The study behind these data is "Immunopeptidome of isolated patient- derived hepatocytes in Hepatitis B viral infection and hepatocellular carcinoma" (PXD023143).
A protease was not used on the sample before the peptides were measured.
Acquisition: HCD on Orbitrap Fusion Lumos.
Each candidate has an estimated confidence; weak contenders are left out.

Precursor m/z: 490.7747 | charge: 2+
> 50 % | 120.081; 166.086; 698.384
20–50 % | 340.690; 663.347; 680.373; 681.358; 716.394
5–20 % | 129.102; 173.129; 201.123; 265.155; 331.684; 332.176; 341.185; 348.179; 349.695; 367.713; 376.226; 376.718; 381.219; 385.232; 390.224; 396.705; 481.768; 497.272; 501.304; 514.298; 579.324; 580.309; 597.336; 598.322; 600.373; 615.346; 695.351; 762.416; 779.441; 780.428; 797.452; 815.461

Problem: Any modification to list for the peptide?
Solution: No reportable modification.

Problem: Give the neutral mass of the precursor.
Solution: It comes to 979.535 Da, via (m/z − 1.00728) × 2.

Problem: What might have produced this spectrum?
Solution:
- QSKGLTTVF [confident, 99%]

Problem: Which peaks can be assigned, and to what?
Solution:
120.08 → F immonium
166.09 → y(1)+
173.13 → internal TV-CO
201.12 → internal TV
265.16 → y(2)+
349.70 → b(7)-H2O++
481.77 → precursor-H2O++
497.27 → b(5)-NH3+
514.30 → b(5)+
597.34 → b(6)-H2O+
598.32 → b(6)-NH3+
615.35 → b(6)+
698.38 → b(7)-H2O+
716.39 → b(7)+
797.45 → b(8)-H2O+
815.46 → b(8)+

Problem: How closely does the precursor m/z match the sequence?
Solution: The error is +1.0 ppm, given a calculated m/z of 490.7742.

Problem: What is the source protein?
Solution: Espin (ESPN, B1AK53), residues 670 to 678.

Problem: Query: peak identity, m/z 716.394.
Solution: m/z 716.394 = b(7)+; the first 7 residues (QSKGLTT), charge 1+.

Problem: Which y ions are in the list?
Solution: y1 and y2.